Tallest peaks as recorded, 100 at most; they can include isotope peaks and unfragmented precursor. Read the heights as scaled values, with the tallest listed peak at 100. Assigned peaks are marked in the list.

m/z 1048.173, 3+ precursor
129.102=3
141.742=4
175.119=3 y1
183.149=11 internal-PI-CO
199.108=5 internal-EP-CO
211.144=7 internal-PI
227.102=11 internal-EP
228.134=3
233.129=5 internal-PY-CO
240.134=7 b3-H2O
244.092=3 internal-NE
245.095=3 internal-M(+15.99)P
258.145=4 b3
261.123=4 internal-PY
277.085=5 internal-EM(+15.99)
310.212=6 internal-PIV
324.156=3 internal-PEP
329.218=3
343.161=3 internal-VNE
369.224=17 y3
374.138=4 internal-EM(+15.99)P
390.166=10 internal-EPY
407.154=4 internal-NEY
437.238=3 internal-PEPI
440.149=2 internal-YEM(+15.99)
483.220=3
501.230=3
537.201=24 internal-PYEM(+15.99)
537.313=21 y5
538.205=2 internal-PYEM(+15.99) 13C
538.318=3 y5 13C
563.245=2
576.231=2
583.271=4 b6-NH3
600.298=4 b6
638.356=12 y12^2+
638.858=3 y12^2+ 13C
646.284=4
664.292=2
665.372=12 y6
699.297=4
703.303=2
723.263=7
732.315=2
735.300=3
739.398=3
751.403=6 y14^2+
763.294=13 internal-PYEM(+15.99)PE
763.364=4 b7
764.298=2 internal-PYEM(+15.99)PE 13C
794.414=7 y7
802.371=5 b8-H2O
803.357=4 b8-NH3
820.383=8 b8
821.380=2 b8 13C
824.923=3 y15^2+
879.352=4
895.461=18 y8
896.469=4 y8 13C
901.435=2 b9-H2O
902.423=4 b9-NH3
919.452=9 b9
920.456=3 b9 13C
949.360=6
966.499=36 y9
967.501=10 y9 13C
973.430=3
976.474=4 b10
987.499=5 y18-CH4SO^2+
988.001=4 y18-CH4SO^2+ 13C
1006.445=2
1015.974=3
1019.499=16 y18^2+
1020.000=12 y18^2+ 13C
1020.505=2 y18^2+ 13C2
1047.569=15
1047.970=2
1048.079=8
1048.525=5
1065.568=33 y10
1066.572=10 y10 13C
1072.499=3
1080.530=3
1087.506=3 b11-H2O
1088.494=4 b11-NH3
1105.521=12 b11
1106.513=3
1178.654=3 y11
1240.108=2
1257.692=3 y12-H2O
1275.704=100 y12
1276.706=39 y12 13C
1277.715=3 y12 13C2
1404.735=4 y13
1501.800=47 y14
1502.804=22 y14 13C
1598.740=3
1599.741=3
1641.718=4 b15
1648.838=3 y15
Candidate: VSAVNEYGVGEPYEM(+15.99)PEPIVATEQPAPPR (confident)
Mods: oxidation on M15
Molecular formula: C139H212N34O47S
Calculated mass: 3141.4965 Da
Explained intensity: 86%
Cleavages seen: 20 of 28
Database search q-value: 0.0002
Species: Homo sapiens
Order taken from the database: V1-A3, V4-E6, P12-E14, P25-A26

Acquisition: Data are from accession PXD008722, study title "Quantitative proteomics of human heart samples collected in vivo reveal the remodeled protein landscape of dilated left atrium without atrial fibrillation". Derived from Homo sapiens. Recorded for this sample: material: right atrium biopsy; clinical group: mitral valve regurgitation; fraction: 6. Protein cleavage by trypsin. The fragmentation method was HCD, and the measurements were made on Q Exactive.